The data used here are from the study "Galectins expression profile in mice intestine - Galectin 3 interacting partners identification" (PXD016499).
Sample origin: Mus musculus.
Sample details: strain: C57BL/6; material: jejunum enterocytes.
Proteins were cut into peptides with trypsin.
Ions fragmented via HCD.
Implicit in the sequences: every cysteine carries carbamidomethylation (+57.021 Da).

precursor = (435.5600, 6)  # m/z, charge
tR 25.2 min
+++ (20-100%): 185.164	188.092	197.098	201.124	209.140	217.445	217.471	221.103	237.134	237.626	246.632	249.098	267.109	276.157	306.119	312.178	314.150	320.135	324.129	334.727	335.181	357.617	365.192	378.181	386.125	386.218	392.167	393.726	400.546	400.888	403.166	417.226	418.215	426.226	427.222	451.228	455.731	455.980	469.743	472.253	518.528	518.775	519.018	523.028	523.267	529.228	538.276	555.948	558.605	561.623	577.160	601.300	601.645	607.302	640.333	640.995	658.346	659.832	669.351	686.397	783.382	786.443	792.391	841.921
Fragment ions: 276.157 [y2 +EK] | 658.346 [y5 +PRE] | 786.443 [y6 +K] | 393.726 [y6++] | 659.832 [y11++] | 792.391 [y14++ +GAH] | 841.921 [y15++ +V] | 561.623 [y15+++] | 607.302 [y16+++ +H] | 640.333 [y17+++ +V] | 267.109 [b2 +EH] | 324.129 [b3 +G] | 783.382 [y14-H2O++] | 249.098 [b2-H2O] | 306.119 [b3-H2O] | 403.166 [b4-H2O] | 386.218 [b8-H2O++] | 365.192 [internal HVGA]
Sequences that fit:
  EHGPVGLVHVGAHTNTTDKPREEK 90%
Elemental formula: C111H178N36O37; Calculated monoisotopic mass: 2607.3154 Da; Error: +0.4 ppm; Explained intensity: 28%; Cleavages seen: 10 of 23; Precursor neutral mass: 2607.316 Da